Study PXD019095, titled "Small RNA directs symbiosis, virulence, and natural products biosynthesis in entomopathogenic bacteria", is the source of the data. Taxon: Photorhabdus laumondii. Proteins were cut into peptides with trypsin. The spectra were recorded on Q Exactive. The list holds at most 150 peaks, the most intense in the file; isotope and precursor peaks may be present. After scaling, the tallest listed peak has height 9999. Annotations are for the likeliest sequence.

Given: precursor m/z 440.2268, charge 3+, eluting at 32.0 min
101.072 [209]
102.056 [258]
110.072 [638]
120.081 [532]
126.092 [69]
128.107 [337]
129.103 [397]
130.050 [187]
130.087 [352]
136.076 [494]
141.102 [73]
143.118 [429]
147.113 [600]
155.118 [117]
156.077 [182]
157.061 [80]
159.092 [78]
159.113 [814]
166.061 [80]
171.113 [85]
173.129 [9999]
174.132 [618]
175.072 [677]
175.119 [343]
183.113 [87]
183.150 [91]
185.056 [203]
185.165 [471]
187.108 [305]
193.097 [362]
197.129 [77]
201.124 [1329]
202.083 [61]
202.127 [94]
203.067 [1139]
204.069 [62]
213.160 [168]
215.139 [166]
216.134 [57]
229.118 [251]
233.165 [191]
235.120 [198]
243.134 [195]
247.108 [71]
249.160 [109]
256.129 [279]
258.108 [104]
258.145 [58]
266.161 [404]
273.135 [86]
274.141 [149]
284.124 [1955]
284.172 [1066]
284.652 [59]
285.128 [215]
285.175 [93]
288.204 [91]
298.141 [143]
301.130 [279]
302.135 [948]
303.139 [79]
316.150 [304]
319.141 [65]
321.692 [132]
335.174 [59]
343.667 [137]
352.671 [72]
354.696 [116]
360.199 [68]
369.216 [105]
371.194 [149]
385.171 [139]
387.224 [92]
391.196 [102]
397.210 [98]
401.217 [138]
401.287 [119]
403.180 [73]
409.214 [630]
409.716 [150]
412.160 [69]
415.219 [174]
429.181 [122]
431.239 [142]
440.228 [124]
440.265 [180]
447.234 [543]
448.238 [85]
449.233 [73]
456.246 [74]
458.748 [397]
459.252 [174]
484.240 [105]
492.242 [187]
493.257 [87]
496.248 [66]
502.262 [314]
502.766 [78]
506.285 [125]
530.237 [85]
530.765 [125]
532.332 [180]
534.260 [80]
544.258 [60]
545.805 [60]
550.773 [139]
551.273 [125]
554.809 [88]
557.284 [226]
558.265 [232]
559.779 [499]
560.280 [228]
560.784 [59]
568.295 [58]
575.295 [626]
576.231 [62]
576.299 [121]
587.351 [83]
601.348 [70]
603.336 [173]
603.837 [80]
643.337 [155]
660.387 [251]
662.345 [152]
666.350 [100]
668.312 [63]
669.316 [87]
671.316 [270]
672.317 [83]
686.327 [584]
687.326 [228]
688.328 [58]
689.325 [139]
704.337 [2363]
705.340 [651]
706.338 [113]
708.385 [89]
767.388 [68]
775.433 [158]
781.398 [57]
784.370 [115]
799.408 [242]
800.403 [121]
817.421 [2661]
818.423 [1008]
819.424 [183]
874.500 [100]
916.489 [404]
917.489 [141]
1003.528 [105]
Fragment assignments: 147.113 [y1], 284.172 [y2], 447.234 [y3], 575.295 [y4], 704.337 [y5], 352.671 [y5^2], 817.421 [y6], 409.214 [y6^2], 916.489 [y7], 458.748 [y7^2], 1003.528 [y8], 335.174 [y8^3], 559.779 [y9^2], 201.124 [b2], 316.150 [b3], 403.180 [b4], 129.103 [y1-H2O], 130.087 [y1-NH3], 266.161 [y2-H2O], 557.284 [y4-H2O], 558.265 [y4-NH3], 686.327 [y5-H2O], 343.667 [y5-H2O^2], 799.408 [y6-H2O], 493.257 [y8-H2O^2], 550.773 [y9-H2O^2], 183.113 [b2-H2O], 298.141 [b3-H2O], 385.171 [b4-H2O], 484.240 [b5-H2O], 173.129 [a2], 440.228 [precursor^3], 159.113 [internal SV-CO], 175.072 [internal DS-CO], 185.056 [internal DS-H2O], 185.165 [internal VI-CO], 187.108 [internal SV], 203.067 [internal DS], 213.160 [internal VI], 215.139 [internal IE-CO], 229.118 [internal LD], 243.134 [internal IE], 258.108 [internal EQ], 273.135 [internal YH-CO], 284.124 [internal DSV-H2O], 301.130 [internal YH], 302.135 [internal DSV], 371.194 [internal IEQ], 415.219 [internal LDSV], 534.260 [internal IEQY], 101.072 [immonium Q], 102.056 [immonium E], 110.072 [immonium H], 136.076 [immonium Y], 174.132 [a2 iso1], 202.127 [b2 iso1], 204.069 [internal DS iso1], 285.128 [internal DSV-H2O iso1], 285.175 [y2 iso1], 303.139 [internal DSV iso1], 409.716 [y6^2 iso1], 448.238 [y3 iso1], 459.252 [y7^2 iso1], 551.273 [y9-H2O^2 iso1], 560.280 [y9^2 iso1], 560.784 [y9^2 iso2], 576.299 [y4 iso1], 687.326 [y5-H2O iso1], 688.328 [y5-H2O iso2], 705.340 [y5 iso1], 706.338 [y5 iso2], 800.403 [y6-H2O iso1], 818.423 [y6 iso1], 819.424 [y6 iso2], 917.489 [y7 iso1]
Candidate peptides:
  SLDSVIEQYHK: 99%
Mods: none
Matched intensity: 80%
Bonds covered: 9 of 10
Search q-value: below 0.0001
Protein: Uridine kinase (udk, Q7N6J4)
Species: Photorhabdus laumondii
Stretches of unproven order: S1-L2